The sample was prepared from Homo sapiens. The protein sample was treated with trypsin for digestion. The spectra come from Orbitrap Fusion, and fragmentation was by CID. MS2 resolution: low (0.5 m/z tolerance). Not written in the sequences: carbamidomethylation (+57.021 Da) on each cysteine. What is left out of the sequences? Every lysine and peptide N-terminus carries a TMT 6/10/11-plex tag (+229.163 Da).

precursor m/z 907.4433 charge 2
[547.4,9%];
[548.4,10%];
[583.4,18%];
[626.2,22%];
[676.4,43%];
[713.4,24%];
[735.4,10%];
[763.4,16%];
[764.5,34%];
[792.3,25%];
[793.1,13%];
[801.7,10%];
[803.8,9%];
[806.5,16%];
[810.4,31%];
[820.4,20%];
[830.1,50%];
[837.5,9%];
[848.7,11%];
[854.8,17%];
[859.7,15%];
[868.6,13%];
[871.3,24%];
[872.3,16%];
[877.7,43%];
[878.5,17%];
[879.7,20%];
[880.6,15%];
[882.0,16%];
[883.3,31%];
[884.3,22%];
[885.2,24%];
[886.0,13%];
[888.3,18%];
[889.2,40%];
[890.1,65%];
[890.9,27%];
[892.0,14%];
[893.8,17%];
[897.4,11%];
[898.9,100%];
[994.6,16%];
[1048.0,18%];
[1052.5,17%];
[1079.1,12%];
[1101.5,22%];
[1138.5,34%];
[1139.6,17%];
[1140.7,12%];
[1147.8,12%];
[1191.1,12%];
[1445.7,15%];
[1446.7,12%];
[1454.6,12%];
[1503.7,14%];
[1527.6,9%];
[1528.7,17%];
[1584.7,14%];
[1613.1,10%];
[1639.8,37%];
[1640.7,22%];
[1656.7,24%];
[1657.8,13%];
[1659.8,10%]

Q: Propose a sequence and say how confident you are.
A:
* GPYESGSGHSSGLGHR | 99%

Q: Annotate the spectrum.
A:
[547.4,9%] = b3;
[548.4,10%] = n/a;
[583.4,18%] = n/a;
[626.2,22%] = y6;
[676.4,43%] = b4;
[713.4,24%] = y7;
[735.4,10%] = a5;
[763.4,16%] = b5;
[764.5,34%] = y15^2;
[792.3,25%] = n/a;
[793.1,13%] = n/a;
[801.7,10%] = n/a;
[803.8,9%] = n/a;
[806.5,16%] = n/a;
[810.4,31%] = n/a;
[820.4,20%] = b6;
[830.1,50%] = n/a;
[837.5,9%] = n/a;
[848.7,11%] = n/a;
[854.8,17%] = n/a;
[859.7,15%] = n/a;
[868.6,13%] = n/a;
[871.3,24%] = n/a;
[872.3,16%] = n/a;
[877.7,43%] = n/a;
[878.5,17%] = n/a;
[879.7,20%] = n/a;
[880.6,15%] = n/a;
[882.0,16%] = n/a;
[883.3,31%] = n/a;
[884.3,22%] = n/a;
[885.2,24%] = n/a;
[886.0,13%] = n/a;
[888.3,18%] = n/a;
[889.2,40%] = n/a;
[890.1,65%] = n/a;
[890.9,27%] = n/a;
[892.0,14%] = n/a;
[893.8,17%] = n/a;
[897.4,11%] = n/a;
[898.9,100%] = p-18^2;
[994.6,16%] = y10;
[1048.0,18%] = n/a;
[1052.5,17%] = n/a;
[1079.1,12%] = n/a;
[1101.5,22%] = b9;
[1138.5,34%] = y12;
[1139.6,17%] = y12 13C;
[1140.7,12%] = n/a;
[1147.8,12%] = n/a;
[1191.1,12%] = n/a;
[1445.7,15%] = b13;
[1446.7,12%] = b13 13C;
[1454.6,12%] = n/a;
[1503.7,14%] = n/a;
[1527.6,9%] = y15;
[1528.7,17%] = n/a;
[1584.7,14%] = n/a;
[1613.1,10%] = n/a;
[1639.8,37%] = b15;
[1640.7,22%] = b15 13C;
[1656.7,24%] = n/a;
[1657.8,13%] = n/a;
[1659.8,10%] = n/a

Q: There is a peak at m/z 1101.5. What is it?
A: The peak at m/z 1101.5 comes from b9, that is, the first 9 residues (GPYESGSGH), charge 1+.

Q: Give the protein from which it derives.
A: Hornerin (HRNR, Q86YZ3), residues 1038 to 1053.